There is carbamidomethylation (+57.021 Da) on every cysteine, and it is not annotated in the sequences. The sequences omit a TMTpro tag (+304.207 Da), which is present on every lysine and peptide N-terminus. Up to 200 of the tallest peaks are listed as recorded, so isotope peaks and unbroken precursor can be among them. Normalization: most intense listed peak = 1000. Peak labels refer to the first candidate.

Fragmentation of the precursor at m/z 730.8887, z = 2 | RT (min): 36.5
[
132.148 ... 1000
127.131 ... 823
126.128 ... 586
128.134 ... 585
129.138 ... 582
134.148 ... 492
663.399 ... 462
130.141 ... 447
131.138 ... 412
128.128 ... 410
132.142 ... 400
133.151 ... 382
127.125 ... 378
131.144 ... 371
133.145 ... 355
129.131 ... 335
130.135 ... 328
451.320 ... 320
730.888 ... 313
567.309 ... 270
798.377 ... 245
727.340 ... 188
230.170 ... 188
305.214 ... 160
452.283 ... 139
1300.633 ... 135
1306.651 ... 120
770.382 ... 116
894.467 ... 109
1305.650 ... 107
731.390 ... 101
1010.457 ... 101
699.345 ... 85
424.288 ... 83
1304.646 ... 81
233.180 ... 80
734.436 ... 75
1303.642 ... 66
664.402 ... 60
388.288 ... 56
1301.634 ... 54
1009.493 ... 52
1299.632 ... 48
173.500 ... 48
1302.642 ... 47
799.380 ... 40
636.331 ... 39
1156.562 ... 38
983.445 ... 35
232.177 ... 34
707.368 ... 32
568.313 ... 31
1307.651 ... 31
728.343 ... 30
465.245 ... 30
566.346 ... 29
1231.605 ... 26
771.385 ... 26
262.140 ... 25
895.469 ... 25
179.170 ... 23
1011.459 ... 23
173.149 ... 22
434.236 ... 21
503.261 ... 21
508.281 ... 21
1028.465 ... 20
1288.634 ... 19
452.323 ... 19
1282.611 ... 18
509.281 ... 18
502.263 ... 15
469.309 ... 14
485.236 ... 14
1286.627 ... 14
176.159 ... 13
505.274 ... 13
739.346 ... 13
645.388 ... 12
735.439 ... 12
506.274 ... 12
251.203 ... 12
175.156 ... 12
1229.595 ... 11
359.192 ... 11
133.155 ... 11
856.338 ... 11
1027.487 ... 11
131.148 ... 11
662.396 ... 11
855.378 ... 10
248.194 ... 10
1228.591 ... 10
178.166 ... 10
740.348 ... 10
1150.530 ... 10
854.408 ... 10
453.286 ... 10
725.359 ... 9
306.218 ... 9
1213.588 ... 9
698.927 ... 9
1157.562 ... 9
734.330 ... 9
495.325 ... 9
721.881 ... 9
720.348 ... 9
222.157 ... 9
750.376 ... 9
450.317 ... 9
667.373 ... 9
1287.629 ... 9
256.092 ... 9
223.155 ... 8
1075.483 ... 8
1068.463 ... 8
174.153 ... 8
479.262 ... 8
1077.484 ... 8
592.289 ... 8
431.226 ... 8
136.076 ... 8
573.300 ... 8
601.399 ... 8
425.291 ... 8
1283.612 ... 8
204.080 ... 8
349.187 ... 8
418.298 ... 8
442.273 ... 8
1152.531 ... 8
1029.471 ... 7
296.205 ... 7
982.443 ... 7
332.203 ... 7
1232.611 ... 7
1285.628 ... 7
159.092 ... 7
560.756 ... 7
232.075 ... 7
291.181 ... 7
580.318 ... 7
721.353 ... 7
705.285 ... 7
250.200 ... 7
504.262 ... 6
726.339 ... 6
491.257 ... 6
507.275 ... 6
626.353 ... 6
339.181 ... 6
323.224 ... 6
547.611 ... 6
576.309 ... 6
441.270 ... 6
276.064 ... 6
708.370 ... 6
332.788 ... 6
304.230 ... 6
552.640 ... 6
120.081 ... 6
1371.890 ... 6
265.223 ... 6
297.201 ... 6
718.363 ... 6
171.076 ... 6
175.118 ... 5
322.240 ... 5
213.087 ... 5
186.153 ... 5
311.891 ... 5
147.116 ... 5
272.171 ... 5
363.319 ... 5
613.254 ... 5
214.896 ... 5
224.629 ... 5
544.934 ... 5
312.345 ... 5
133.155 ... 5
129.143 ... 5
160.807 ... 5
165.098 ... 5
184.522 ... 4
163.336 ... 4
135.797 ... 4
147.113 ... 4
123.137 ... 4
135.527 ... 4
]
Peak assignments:
- 451.320: y1 +K
- 566.346: y2 +D
- 663.399: y3 +P
- 734.436: y4 +A
- 894.467: y5 +C
- 1009.493: y6 +D
- 452.283: b1 +F
- 567.309: b2 +D
- 727.340: b3 +C
- 798.377: b4 +A
- 1010.457: b6 +PD
- 645.388: y3-H2O
- 424.288: a1
- 699.345: a3
- 770.382: a4
- 721.881: p-H2O++
- 730.888: p++
- 204.080: internal CA-CO
- 213.087: internal PD
- 232.075: internal CA
- 276.064: internal DC
- 120.081: F immonium
- 305.214: tag ion
- 126.128: reporter ion
- 127.125: reporter ion
- 127.131: reporter ion
- 128.128: reporter ion
- 128.134: reporter ion
- 129.131: reporter ion
- 129.138: reporter ion
- 129.143: reporter ion
- 130.135: reporter ion
- 130.141: reporter ion
- 131.138: reporter ion
- 131.144: reporter ion
- 131.148: reporter ion
- 132.142: reporter ion
- 132.148: reporter ion
- 133.145: reporter ion
- 133.151: reporter ion
- 133.155: reporter ion
- 133.155: reporter ion
- 134.148: reporter ion
- 306.218: tag ion isotope
- 425.291: a1 isotope
- 452.323: y1 isotope
- 453.286: b1 isotope
- 568.313: b2 isotope
- 664.402: y3 isotope
- 728.343: b3 isotope
- 731.390: p++ isotope
- 735.439: y4 isotope
- 771.385: a4 isotope
- 799.380: b4 isotope
- 895.469: y5 isotope
- 1011.459: b6 isotope
Proposed sequence: FDCAPDK
ID confidence: confident, 99%
Other possibilities: none
PTMs: only the fixed ones
Calculated mass: 1459.7626 Da
Error: +0.1 ppm
Matched intensity: 83%
Bonds covered: 6 of 6
Protein match: Lysosomal alpha-glucosidase (Gaa, Q6P7A9)
Protein positions: 90-96
Species: Rattus norvegicus
Precursor neutral mass: 1459.763 Da

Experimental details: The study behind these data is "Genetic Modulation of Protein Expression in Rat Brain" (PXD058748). The specimen is from Rattus norvegicus. Conditions of this sample: material: whole brain. Proteolysis was carried out with trypsin. Precursors were fragmented using HCD; instrument: Orbitrap Fusion.